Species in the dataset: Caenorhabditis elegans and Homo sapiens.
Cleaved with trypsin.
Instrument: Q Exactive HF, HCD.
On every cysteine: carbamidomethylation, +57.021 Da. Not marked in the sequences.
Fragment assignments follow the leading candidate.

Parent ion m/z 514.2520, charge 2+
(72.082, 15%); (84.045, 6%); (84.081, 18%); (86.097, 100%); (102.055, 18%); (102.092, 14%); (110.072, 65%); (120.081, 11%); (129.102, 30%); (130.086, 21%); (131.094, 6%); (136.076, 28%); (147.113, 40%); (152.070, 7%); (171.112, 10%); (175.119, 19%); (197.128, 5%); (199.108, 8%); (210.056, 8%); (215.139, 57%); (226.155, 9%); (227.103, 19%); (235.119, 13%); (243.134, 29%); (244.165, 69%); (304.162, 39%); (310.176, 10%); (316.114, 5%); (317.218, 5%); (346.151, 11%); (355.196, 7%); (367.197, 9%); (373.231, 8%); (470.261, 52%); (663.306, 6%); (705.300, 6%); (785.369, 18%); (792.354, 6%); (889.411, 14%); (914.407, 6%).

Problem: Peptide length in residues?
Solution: It has 9 residues.

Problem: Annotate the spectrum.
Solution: 147.113 -> y1; 244.165 -> y2; 470.261 -> y4; 785.369 -> y7; 914.407 -> y8; 243.134 -> b2; 129.102 -> y1-H2O; 130.086 -> y1-NH3; 226.155 -> y2-H2O; 355.196 -> y3-H2O; 215.139 -> a2; 199.108 -> int(PE-CO); 227.103 -> int(PE); 316.114 -> int(EAD); 84.045 -> Imm-E-H2O; 84.081 -> Imm-K-NH3; 86.097 -> Imm-L/I; 102.055 -> Imm-E

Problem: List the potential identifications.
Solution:
1. LEEADPEPK (prob. 0.99)

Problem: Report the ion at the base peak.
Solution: Ion: Imm-L/I. m/z: 86.097. Corresponds to the immonium ion of leucine or isoleucine.

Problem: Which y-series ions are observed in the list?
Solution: y1, y2, y4, y7 and y8.